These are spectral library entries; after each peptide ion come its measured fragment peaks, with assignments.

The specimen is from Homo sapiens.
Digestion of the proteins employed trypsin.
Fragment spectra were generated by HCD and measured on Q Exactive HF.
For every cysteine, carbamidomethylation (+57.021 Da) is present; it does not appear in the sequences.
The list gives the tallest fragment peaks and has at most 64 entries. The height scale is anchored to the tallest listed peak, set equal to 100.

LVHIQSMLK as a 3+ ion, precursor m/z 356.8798
```text
#1 84.045:5 "imm Q-NH3"
#2 84.081:11 "imm K-NH3"
#3 86.097:83 "imm L/I"
#4 91.058:3
#5 101.072:2 "imm Q"
#6 102.055:2
#7 104.053:2 "imm M"
#8 110.072:11 "imm H"
#9 112.087:2
#10 120.081:23
#11 129.102:13 "y1-H2O"
#12 130.086:6 "y1-NH3"
#13 136.076:8
#14 143.118:2
#15 147.113:12 "y1"
#16 155.081:2
#17 158.092:3
#18 159.113:2
#19 166.061:3
#20 170.060:2
#21 175.119:25
#22 183.149:71
#23 185.166:2 "a2"
#24 199.180:2
#25 204.134:4
#26 211.144:16
#27 213.087:2
#28 220.107:2
#29 223.108:2
#30 226.119:11
#31 233.165:2
#32 237.134:6
#33 244.166:3
#34 251.151:2
#35 260.197:4 "y2"
#36 268.166:2
#37 285.010:2
#38 286.010:5
#39 287.007:2
#40 310.179:2
#41 319.112:6
#42 342.168:5
#43 350.220:5 "b3"
#44 359.030:5
#45 361.184:4
#46 370.174:3
#47 387.201:3
#48 420.226:2 "y7-NH3 2+"
#49 428.738:7 "y7 2+"
#50 444.221:6
#51 450.272:1
#52 451.269:3
#53 463.232:2
#54 478.275:6 "y4"
#55 478.763:4
#56 484.217:5
#57 491.225:2
#58 501.242:100
#59 547.288:2
#60 564.312:2
#61 597.300:2
#62 598.335:2
#63 614.325:52
#64 719.413:5 "y6"
```
ID confidence: 99%

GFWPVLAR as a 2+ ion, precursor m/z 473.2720
```text
#1 69.071:2
#2 70.066:21 "imm P"
#3 72.081:13 "imm V"
#4 74.061:3
#5 84.045:3
#6 84.081:8
#7 86.097:42 "imm L/I"
#8 87.056:2
#9 101.071:2
#10 102.055:2
#11 110.072:6
#12 116.053:2
#13 120.081:23 "imm F"
#14 129.103:10
#15 130.066:2
#16 130.086:2
#17 132.081:3
#18 136.076:7
#19 143.118:4
#20 147.113:4
#21 155.082:3
#22 159.092:99 "imm W"
#23 169.133:4 "PV-CO internal"
#24 170.060:12
#25 173.128:2
#26 175.119:14 "y1"
#27 177.102:22 "a2"
#28 183.150:2
#29 185.165:2
#30 187.087:7 "b2-H2O"
#31 197.129:5 "PV internal"
#32 200.140:6
#33 205.097:6 "b2"
#34 205.456:2
#35 233.166:3
#36 242.150:2
#37 246.155:2 "y2"
#38 261.160:2
#39 278.185:14 "y5 2+"
#40 310.212:3 "PVL internal"
#41 342.214:3 "y3-NH3"
#42 359.241:8 "y3"
#43 362.712:7 "y6-NH3 2+"
#44 371.223:3 "y6 2+"
#45 373.166:1 "b3-H2O"
#46 406.206:2
#47 406.703:2
#48 428.259:4
#49 429.279:3
#50 458.311:9 "y4"
#51 463.721:2
#52 464.209:2
#53 468.297:1
#54 538.338:3 "y5-NH3"
#55 555.362:100 "y5"
#56 573.336:4
#57 575.330:3
#58 610.365:2
#59 688.399:2
#60 703.391:2
#61 724.415:2 "y6-NH3"
#62 741.441:12 "y6"
#63 816.464:2
#64 848.474:2
```
ID confidence: 99%

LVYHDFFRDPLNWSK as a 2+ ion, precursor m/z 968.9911
```text
#1 136.076:24 "imm Y"
#2 147.113:18 "y1"
#3 159.092:21 "imm W"
#4 175.119:15
#5 185.165:21 "a2"
#6 213.160:22 "b2"
#7 216.135:11 "y2-H2O"
#8 234.145:26 "y2"
#9 253.094:9 "HD internal"
#10 272.172:10
#11 273.133:12 "YH-CO internal"
#12 301.129:17 "YH internal"
#13 325.187:10 "PLN internal"
#14 369.224:9
#15 416.157:12 "YHD internal"
#16 420.224:30 "y3"
#17 485.286:11 "a4"
#18 513.282:8 "b4"
#19 534.265:21 "y4"
#20 597.292:8 "b9 2+"
#21 628.313:23 "b5"
#22 653.303:14
#23 702.356:10 "b11 2+"
#24 744.404:82 "y6"
#25 759.381:52 "b12 2+"
#26 772.872:9 "y12-NH3 2+"
#27 775.379:12 "b6"
#28 781.378:37 "y12 2+"
#29 838.424:13
#30 852.423:17 "b13 2+"
#31 859.421:9 "y7"
#32 862.913:51 "y13 2+"
#33 887.425:9 "b14-NH3 2+"
#34 895.928:13 "b14 2+"
#35 905.422:8
#36 912.014:8
#37 912.445:13 "y14 2+"
#38 947.437:8
#39 951.462:20
#40 959.981:23 "prec-H2O 2+"
#41 960.471:44 "prec-NH3 2+"
#42 981.422:15
#43 1015.534:14 "y8"
#44 1078.545:13 "b8"
#45 1096.548:8
#46 1121.595:9
#47 1162.606:14 "y9"
#48 1163.590:9
#49 1176.558:9 "b9-NH3"
#50 1181.556:8
#51 1193.575:100 "b9"
#52 1279.598:10
#53 1292.640:8 "y10-NH3"
#54 1305.608:11
#55 1309.677:35 "y10"
#56 1375.711:15 "a11"
#57 1403.712:25 "b11"
#58 1407.673:11 "y11-NH3"
#59 1424.696:53 "y11"
#60 1517.754:46 "b12"
#61 1561.748:25 "y12"
#62 1675.851:11
#63 1724.823:15 "y13"
#64 1725.861:8
```
ID confidence: 99%

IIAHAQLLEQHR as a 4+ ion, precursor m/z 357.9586
```text
#1 101.071:17 "imm Q"
#2 102.055:14 "imm E"
#3 110.072:48 "imm H"
#4 120.081:6
#5 129.103:13
#6 130.086:6
#7 143.118:12
#8 147.112:9
#9 157.133:12 "IA-CO internal"
#10 171.112:7
#11 173.128:48
#12 175.119:45 "y1"
#13 181.109:14 "AH-CO internal"
#14 183.077:6
#15 185.128:6 "IA internal"
#16 192.076:9
#17 199.181:29 "a2"
#18 200.103:13 "AQ internal"
#19 201.123:100
#20 209.104:44 "AH internal"
#21 211.617:9
#22 212.108:11 "y3-NH3 2+"
#23 229.117:11
#24 235.148:8
#25 276.139:9 "y4-H2O 2+"
#26 280.142:8 "AHA internal"
#27 303.689:8
#28 312.177:25 "y2"
#29 313.186:9 "AQL internal"
#30 322.189:11 "IAH internal"
#31 337.162:10 "HAQ internal"
#32 341.685:7 "y5 2+"
#33 377.872:14 "y9 3+"
#34 393.224:7 "IAHA internal"
#35 401.552:11 "y10 3+"
#36 408.199:24 "AHAQ internal"
#37 423.208:11 "y3-NH3"
#38 440.237:43 "y3"
#39 450.246:14 "HAQL internal"
#40 453.746:7 "y7-NH3 2+"
#41 469.289:6
#42 470.275:9
#43 487.301:45
#44 488.296:13 "b5-H2O"
#45 493.285:10
#46 497.777:9 "y8 2+"
#47 504.265:6
#48 521.284:57
#49 534.244:7
#50 545.310:19
#51 551.269:20 "y4-H2O"
#52 552.258:14 "y4-NH3"
#53 566.302:12 "y9 2+"
#54 569.279:97 "y4"
#55 606.370:7 "a6"
#56 616.344:22
#57 619.286:6
#58 634.367:34 "b6"
#59 642.357:24
#60 682.364:37 "y5"
#61 747.447:7 "b7"
#62 795.450:19 "y6"
#63 923.502:9 "y7"
#64 994.542:10 "y8"
```
ID confidence: 99%

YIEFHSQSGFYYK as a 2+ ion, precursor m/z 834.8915
```text
#1 120.081:33 "imm F"
#2 129.103:56 "y1-H2O"
#3 130.087:23 "y1-NH3"
#4 136.076:100 "imm Y"
#5 147.113:42 "y1"
#6 169.134:33
#7 175.119:47
#8 197.129:60
#9 203.103:12
#10 213.087:11
#11 226.119:12
#12 231.097:15
#13 249.160:57 "a2"
#14 272.172:13
#15 277.156:31 "b2"
#16 310.177:28 "y2"
#17 338.184:21
#18 406.199:18 "b3"
#19 473.240:14 "y3"
#20 557.217:13
#21 558.760:17 "y9 2+"
#22 627.383:56
#23 662.334:13 "a5"
#24 690.321:11 "b5"
#25 731.354:13
#26 763.391:15
#27 764.364:27 "y6"
#28 772.366:11
#29 772.868:33
#30 773.371:36
#31 781.379:69
#32 782.866:35
#33 790.457:19
#34 802.467:17
#35 806.469:19
#36 825.395:25
#37 825.880:32 "prec-H2O 2+"
#38 870.366:16
#39 877.418:20
#40 891.479:12
#41 892.402:13
#42 941.398:29
#43 965.516:13
#44 979.453:54 "y8"
#45 990.496:14
#46 992.482:32
#47 1005.542:40
#48 1054.485:40
#49 1096.552:21
#50 1116.515:34 "y9"
#51 1120.557:12
#52 1129.555:14
#53 1153.578:13
#54 1168.549:11 "a10"
#55 1196.546:23 "b10"
#56 1231.599:33
#57 1263.576:18 "y10"
#58 1264.600:11
#59 1282.680:15
#60 1304.707:24
#61 1314.640:16
#62 1325.619:11
#63 1359.607:18 "b11"
#64 1392.629:20 "y11"
```
ID confidence: 99%

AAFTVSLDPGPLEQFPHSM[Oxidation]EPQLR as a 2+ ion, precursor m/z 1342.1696
```text
#1 231.112:5
#2 290.149:5 "b3"
#3 325.188:8
#4 373.189:18 "b4-H2O"
#5 391.197:16 "b4"
#6 472.256:21 "b5-H2O"
#7 490.266:9 "b5"
#8 494.260:6 "PGPLE internal"
#9 513.316:26 "y4"
#10 541.274:6
#11 555.289:6
#12 559.284:6 "b6-H2O"
#13 577.298:4 "b6"
#14 622.321:6 "PGPLEQ internal"
#15 642.356:4 "y5"
#16 654.362:5
#17 672.371:5 "b7-H2O"
#18 769.381:14
#19 787.395:5 "b8-H2O"
#20 805.407:8 "b8"
#21 862.919:7 "y14 2+"
#22 876.426:8 "y7"
#23 884.413:4
#24 891.951:4
#25 899.454:5
#26 907.965:41 "y16-CH4SO 2+"
#27 930.957:7 "y16-H2O 2+"
#28 931.454:10 "y16-NH3 2+"
#29 939.964:100 "y16 2+"
#30 997.479:5 "y17 2+"
#31 1046.537:25 "y9-CH4SO"
#32 1097.537:4 "y19 2+"
#33 1110.540:42 "y9"
#34 1193.604:7 "y10-CH4SO"
#35 1257.604:11 "y10"
#36 1301.658:4
#37 1302.617:4
#38 1310.183:12
#39 1321.664:5 "y11-CH4SO"
#40 1333.153:6 "prec-H2O 2+"
#41 1333.668:11 "prec-NH3 2+"
#42 1366.620:4
#43 1385.671:8 "y11"
#44 1450.702:6 "y12-CH4SO"
#45 1514.700:6 "y12"
#46 1660.843:6 "y14-CH4SO"
#47 1661.894:4
#48 1717.876:5 "y15-CH4SO"
#49 1724.859:6 "y14"
#50 1725.855:10 "y14 iso1"
#51 1781.870:8 "y15"
#52 1814.933:61 "y16-CH4SO"
#53 1816.893:13
#54 1860.871:4
#55 1861.924:5 "y16-NH3"
#56 1878.929:67 "y16"
#57 1880.888:19
#58 1929.942:11 "y17-CH4SO"
#59 1993.964:14 "y17"
#60 1994.993:11
#61 2107.052:5 "y18"
#62 2130.082:7
#63 2172.069:4
#64 2194.069:7 "y19"
```
ID confidence: 99%